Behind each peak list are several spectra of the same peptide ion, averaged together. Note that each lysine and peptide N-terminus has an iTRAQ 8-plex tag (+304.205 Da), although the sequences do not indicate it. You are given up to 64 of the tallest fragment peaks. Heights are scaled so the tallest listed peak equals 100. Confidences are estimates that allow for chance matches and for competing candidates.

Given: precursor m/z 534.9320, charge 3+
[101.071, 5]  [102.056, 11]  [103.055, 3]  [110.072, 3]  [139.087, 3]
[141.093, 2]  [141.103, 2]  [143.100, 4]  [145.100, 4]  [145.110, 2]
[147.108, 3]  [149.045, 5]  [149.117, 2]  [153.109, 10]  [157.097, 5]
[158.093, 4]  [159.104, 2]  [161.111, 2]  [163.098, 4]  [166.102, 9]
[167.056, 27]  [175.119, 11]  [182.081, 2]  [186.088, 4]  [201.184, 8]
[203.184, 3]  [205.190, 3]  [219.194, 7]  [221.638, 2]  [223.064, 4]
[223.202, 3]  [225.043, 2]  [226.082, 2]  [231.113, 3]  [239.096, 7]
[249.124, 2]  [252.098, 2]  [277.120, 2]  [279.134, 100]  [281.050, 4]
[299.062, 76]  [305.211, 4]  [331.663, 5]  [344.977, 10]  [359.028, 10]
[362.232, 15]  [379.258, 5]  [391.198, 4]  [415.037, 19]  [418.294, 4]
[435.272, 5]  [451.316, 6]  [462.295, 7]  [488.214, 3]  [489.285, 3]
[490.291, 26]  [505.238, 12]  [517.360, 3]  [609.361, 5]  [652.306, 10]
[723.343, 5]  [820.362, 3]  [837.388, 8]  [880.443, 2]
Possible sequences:
#1 GQFENAFNSER, confident, 99%
Elemental formula: C62[13C]7H103N20[15N]O23; Share of listed intensity explained: 25%; Source protein: Periplasmic chaperone PpiD (ppiD, P0ADY1); Taxon: Escherichia coli
Matched peaks: 101.071 Imm-Q, 102.056 Imm-E, 158.093 y1-NH3, 175.119 y1, 305.211 intact tag, 362.232 b1, 391.198 y3, 462.295 a2, 488.214 y4-NH3, 490.291 b2, 505.238 y4, 609.361 a3, 652.306 y5, 723.343 y6, 820.362 y7-NH3, 837.388 y7, 880.443 b5

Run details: The sample derives from Escherichia coli. The spectra were recorded with HCD fragmentation.